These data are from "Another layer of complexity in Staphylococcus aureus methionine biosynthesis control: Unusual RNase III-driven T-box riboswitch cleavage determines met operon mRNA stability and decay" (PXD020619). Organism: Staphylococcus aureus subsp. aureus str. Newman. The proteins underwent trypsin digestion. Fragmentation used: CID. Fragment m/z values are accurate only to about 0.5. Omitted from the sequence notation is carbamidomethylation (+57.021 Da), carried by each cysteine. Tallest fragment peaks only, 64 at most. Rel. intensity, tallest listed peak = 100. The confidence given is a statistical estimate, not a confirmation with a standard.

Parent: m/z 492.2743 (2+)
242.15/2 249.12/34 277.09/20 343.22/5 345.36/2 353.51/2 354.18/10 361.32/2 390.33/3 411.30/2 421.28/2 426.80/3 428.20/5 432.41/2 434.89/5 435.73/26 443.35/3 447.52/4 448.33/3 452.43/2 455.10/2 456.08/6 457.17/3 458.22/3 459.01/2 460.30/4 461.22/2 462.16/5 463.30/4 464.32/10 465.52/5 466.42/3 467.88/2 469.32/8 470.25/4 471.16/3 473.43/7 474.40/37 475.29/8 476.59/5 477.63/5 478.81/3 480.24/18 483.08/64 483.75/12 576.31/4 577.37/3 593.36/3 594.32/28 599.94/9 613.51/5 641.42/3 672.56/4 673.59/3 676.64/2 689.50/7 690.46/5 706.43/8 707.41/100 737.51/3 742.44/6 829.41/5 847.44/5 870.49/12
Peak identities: {"y2": 242.15, "a2": 249.12, "b2": 277.09, "y3": 343.22, "y6^2": 354.18, "b3": 390.33, "y7^2": 435.73, "y4": 480.24, "precursor-H2O^2": 483.08, "y5-H2O": 576.31, "y5": 594.32, "b5": 641.42, "y6": 707.41, "b6": 742.44, "b7": 829.41, "y7": 870.49}
Suggested sequence: LYINHTSK(+8) [99%]
Chemical formula: C38[13C]6H70N10[15N]2O13 | Explained intensity: 59% | Bond coverage: 7 of 7 | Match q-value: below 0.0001 | Species: Staphylococcus aureus